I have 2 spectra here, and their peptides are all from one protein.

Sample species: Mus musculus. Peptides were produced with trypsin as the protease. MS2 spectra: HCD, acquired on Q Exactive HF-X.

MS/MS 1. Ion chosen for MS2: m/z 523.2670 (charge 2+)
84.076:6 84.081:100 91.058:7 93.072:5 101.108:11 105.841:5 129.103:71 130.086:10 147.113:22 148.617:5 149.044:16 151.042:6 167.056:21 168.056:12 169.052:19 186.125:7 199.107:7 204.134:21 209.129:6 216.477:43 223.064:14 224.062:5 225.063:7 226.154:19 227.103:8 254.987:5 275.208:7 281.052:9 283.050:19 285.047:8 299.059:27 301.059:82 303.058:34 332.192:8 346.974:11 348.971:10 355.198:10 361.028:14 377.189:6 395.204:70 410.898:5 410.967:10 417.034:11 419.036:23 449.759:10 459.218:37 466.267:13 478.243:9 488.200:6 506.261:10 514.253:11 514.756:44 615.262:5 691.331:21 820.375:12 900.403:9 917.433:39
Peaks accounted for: y1 +K at 147.113 | y2 +G at 204.134 | y3 +Q at 332.192 | y7 at 691.331 | y8 +E at 820.375 | y9 +P at 917.433 | y9++ at 459.218 | b2 +KP at 226.154 | b3 +E at 355.198 | y1-H2O at 129.103 | y1-NH3 at 130.086 | y2-H2O at 186.125 | y9-NH3 at 900.403 | b2-NH3 at 209.129 | a1 at 101.108 | prec-H2O++ at 514.253 | prec-NH3++ at 514.756 | imm. K-NH3 at 84.081
Top hit: KPEGTSNQGK
Conf.: 99%

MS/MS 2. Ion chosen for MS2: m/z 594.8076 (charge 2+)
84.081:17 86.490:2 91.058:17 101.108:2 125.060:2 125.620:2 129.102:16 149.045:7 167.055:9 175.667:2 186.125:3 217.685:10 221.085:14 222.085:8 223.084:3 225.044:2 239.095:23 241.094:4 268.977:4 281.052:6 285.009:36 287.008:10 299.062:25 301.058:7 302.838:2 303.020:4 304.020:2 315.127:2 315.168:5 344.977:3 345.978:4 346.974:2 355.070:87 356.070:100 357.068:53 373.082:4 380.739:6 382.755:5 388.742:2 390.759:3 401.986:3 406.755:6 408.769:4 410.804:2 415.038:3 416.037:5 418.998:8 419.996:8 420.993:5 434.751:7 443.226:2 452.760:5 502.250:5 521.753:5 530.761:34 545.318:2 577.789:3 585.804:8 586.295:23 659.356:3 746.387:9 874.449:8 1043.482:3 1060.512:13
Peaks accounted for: y4 at 545.318 | y5 +N at 659.356 | y6 +S at 746.387 | y8 +GA at 874.449 | y9++ +E at 502.250 | y10 +G at 1060.512 | y10++ at 530.761 | b2 +KG at 186.125 | b3 +E at 315.168 | b5 +GA at 443.226 | b10++ at 521.753 | y1-H2O at 129.102 | y10-NH3 at 1043.482 | a1 at 101.108 | prec-H2O++ at 585.804 | prec-NH3++ at 586.295 | imm. K-NH3 at 84.081
Top hit: KGEGASNQNRK
Conf.: 99%

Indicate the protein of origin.
Ribosome-binding protein 1 (Rrbp1, Q99PL5).